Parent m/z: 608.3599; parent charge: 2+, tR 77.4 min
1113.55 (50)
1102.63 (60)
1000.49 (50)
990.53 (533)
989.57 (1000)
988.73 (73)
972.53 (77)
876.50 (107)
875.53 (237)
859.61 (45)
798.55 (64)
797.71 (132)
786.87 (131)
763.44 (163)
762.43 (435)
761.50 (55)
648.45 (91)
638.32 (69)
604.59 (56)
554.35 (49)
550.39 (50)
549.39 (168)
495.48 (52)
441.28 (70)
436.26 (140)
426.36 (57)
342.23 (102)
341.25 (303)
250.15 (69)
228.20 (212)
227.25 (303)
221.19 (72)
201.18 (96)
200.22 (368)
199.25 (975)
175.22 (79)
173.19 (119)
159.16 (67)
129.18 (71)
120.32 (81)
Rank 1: LININVLSVCK [confident, 99%]
Mods: none
Calculated monoisotopic mass: 1214.7057 Da
Explained intensity: 70%
Backbone bonds with an ion: 8 of 10
Source protein: Very-long-chain 3-oxoacyl-CoA reductase (Hsd17b12, O70503)
Protein's organism: Mus musculus
Observed mass: 1214.705 Da
Residues the ladder does not order: S8-V9, C10-K11
Marked peaks:
  129.18 y1-H2O
  199.25 a2
  227.25 b2
  250.15 y2
  341.25 b3
  426.36 a4
  436.26 y4
  495.48 y9++
  549.39 y5
  648.45 y6
  762.43 y7
  763.44 y7 M+1
  875.53 y8
  876.50 y8 M+1
  972.53 y9-NH3
  989.57 y9
  990.53 y9 M+1
  1102.63 y10

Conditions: The sample was sourced from Mus musculus. The study seeks binding partners of the synaptic protein CTNND2 (delta-catenin) in developing synapses. Synaptic membrane fractions from postnatal day 15 mouse brains were immunoprecipitated with an anti-CTNND2 antibody or control rabbit IgG, and the bound proteins were identified by LC-MS/MS. Experimental condition: strain: Swiss; material: brain synaptic membrane fraction; time: postnatal day 15. Proteolysis was carried out with trypsin. Data were collected with HCD fragmentation on Orbitrap Fusion. Fragment m/z values are accurate only to about 0.5.